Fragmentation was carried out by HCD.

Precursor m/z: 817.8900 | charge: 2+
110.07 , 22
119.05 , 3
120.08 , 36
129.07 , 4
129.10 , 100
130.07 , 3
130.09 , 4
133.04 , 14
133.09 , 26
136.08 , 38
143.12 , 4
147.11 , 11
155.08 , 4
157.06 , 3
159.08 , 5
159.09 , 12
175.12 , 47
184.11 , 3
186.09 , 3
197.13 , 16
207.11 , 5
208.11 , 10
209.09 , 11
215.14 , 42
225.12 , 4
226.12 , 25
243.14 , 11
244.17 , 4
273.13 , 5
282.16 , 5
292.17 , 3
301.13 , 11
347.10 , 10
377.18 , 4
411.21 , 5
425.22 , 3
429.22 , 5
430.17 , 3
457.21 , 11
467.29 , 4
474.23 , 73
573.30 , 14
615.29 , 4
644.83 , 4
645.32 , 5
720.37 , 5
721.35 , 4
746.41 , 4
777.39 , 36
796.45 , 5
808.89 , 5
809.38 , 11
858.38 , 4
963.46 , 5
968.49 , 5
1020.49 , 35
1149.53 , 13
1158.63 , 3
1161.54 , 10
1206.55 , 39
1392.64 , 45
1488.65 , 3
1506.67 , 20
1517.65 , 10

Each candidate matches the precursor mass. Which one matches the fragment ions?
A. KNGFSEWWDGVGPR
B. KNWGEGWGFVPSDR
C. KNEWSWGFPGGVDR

B, that is, KNWGEGWGFVPSDR.

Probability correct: 99%
Ions assigned: 474.23 [y4], 175.12 [y1], 1392.64 [y12], 1206.55 [y11], 777.39 [y7], 120.08 [immonium F], 1020.49 [y9], 226.12 [b2-NH3], 1506.67 [y13], 197.13 [internal VP], 573.30 [y5], 1149.53 [y10], 159.09 [immonium W], 457.21 [y4-NH3], 301.13 [internal NW], 809.38 [prec-NH3²⁺], 243.14 [b2], 1161.54 [b10], 808.89 [prec-H2O²⁺], 411.21 [b3-H2O], 963.46 [y8], 720.37 [y6], 273.13 [internal NW-CO], 429.22 [b3], 615.29 [b5], 377.18 [y3], 858.38 [b7], 430.17 [internal WGEG], 1488.65 [y13-H2O]